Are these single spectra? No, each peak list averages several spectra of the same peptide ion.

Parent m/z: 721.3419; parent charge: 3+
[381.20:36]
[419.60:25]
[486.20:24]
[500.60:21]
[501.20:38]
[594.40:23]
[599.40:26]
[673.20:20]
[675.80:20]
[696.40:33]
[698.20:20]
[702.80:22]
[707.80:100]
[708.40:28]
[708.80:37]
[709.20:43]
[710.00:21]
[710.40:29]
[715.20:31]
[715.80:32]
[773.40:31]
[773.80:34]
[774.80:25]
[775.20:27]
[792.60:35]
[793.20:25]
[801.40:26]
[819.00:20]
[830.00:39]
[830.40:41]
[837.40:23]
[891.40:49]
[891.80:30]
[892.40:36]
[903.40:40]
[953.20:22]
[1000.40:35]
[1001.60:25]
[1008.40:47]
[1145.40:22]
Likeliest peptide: ENLFLMADEVYQDNVYAK
P(correct): 99%
Modified residues: none; Monoisotopic mass: 2161.0038 Da; Backbone bonds with an ion: 10 of 17; Protein: Alanine aminotransferase 2-like (gpt2l, Q6NYL5)
Matched peaks:
- y3, 381.20
- b4-H2O, 486.20
- y8(2+), 500.60
- y5, 594.40
- b5-H2O, 599.40
- y12(2+), 707.80
- y6, 709.20
- precursor-H2O(3+), 715.20
- y13(2+), 773.80
- b7-H2O, 801.40
- y14(2+), 830.00
- y7, 837.40
- b15(2+), 891.40
- y15(2+), 903.40
- y8, 1000.40
- y8 isotope, 1001.60
- b17(2+), 1008.40

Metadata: Sample from Danio rerio. Fragmentation type: CID. The fragment scans are low resolution (about ±0.5 m/z).